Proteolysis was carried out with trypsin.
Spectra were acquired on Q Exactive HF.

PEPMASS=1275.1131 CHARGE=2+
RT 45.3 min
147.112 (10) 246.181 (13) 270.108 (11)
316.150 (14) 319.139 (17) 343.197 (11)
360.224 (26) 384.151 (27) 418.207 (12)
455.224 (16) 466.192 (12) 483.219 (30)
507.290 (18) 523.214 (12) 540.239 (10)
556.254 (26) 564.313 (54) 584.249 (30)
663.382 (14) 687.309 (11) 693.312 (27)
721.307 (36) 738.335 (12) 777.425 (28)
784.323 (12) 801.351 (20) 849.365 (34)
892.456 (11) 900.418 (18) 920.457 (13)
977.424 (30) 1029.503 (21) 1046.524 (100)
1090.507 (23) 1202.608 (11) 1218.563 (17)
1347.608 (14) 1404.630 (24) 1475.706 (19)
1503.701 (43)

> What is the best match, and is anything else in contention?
{"SVEMHHQQLQEGVPGDNVGFNVK": 0.99}

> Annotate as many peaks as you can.
y1 at 147.112 | y2 at 246.181 | PGD internal at 270.108 | b3 at 316.150 | GFN internal at 319.139 | y3-NH3 at 343.197 | y3 at 360.224 | PGDN internal at 384.151 | NVGF internal at 418.207 | PGDNV internal at 483.219 | y4 at 507.290 | PGDNVG internal at 540.239 | a5 at 556.254 | y5 at 564.313 | b5 at 584.249 | y6 at 663.382 | a6 at 693.312 | b6 at 721.307 | y7 at 777.425 | b7 at 849.365 | y8 at 892.456 | b8 at 977.424 | y10-NH3 at 1029.503 | y10 at 1046.524 | b9 at 1090.507 | y12 at 1202.608 | b10 at 1218.563 | b11 at 1347.608 | b12 at 1404.630 | a13 at 1475.706 | b13 at 1503.701

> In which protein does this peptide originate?
Elongation factor 1-alpha (IFM46972_08365, A0A8H3PET7, Aspergillus udagawae), residues 324 to 346 (not unique: other genes encoding it, 5).

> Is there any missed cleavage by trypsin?
There are none.